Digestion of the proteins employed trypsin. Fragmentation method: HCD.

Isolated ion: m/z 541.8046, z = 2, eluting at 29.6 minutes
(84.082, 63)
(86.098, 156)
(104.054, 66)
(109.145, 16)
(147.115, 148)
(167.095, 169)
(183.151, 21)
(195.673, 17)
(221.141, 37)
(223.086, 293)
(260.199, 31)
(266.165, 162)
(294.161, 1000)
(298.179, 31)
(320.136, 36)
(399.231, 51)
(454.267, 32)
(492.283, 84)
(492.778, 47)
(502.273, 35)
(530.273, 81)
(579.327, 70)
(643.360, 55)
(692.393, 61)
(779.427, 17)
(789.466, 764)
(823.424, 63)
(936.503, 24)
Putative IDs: {"(+57.02)-VHPISTMIK": "long shot", "(+57.02)-VHPISTMLK": "long shot", "VH(+57.02)PISTMIK": "long shot"}
Measured neutral mass: 1081.595 Da
Marked peaks under the best match: 147.115 -> y1; 260.199 -> y2; 492.283 -> y4; 579.327 -> y5; 789.466 -> y7; 294.161 -> b2; 692.393 -> b6; 823.424 -> b7; 936.503 -> b8; 266.165 -> a2; 298.179 -> internal PIS; 399.231 -> internal PIST; 530.273 -> internal PISTM; 643.360 -> internal PISTMI; 84.082 -> imm. K-NH3; 86.098 -> imm. L/I; 104.054 -> imm. M